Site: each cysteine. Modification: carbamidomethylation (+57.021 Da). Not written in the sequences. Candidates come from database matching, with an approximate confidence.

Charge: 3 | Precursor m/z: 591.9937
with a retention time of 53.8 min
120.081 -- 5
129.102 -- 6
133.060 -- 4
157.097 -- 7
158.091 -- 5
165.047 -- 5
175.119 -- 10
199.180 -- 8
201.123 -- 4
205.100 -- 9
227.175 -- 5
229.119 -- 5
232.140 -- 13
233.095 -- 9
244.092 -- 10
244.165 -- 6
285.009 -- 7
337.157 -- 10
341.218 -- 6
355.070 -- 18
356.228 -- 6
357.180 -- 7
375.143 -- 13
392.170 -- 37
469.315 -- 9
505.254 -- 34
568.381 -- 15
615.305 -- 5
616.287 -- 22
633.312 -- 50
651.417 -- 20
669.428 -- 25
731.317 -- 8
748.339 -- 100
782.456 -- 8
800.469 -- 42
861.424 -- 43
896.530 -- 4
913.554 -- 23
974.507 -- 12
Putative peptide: KNLLVTMLIDQLCGR (confident, 99%)
PTMs: only the fixed ones | Formula: C76H136N22O22S2 | Theoretical neutral mass: 1772.9641 Da | Cleavages seen: 12 of 14 | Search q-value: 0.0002 | Protein: Acetyl-CoA carboxylase 1 (ACACA, Q13085) | Position in protein: 1037-1051 | Protein's organism: Homo sapiens | Neutral mass: 1772.959 Da | Residues whose order the peaks leave open: K1-L3
Assignments: 748.339: y6; 633.312: y5; 861.424: y7; 800.469: b7; 392.170: y3; 505.254: y4; 669.428: b6; 913.554: b8; 616.287: y5-NH3; 651.417: b6-H2O; 568.381: b5; 232.140: y2; 375.143: y3-NH3; 974.507: y8; 244.092: internal DQ; 175.119: y1; 233.095: internal TM; 205.100: internal TM-CO; 469.315: b4; 199.180: internal LL-CO; 731.317: y6-NH3; 782.456: b7-H2O; 341.218: internal NLL; 356.228: b3; 229.119: internal ID; 227.175: internal LL; 158.091: y1-NH3; 201.123: internal VT; 896.530: b8-NH3

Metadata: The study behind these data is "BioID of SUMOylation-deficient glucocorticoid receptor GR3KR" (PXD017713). Source species: Homo sapiens. BioID proximity labelling was used to assess how SUMOylation of the glucocorticoid receptor affects its protein-protein interactions. HEK293 Flp-In T-REx cells expressing a BirA*-fused SUMOylation-deficient GR mutant (K277,293,703R) were treated with dexamethasone or ethanol vehicle together with biotin, in triplicate. Cleavage enzyme: trypsin. Spectra from LTQ Orbitrap Elite, fragmentation method HCD.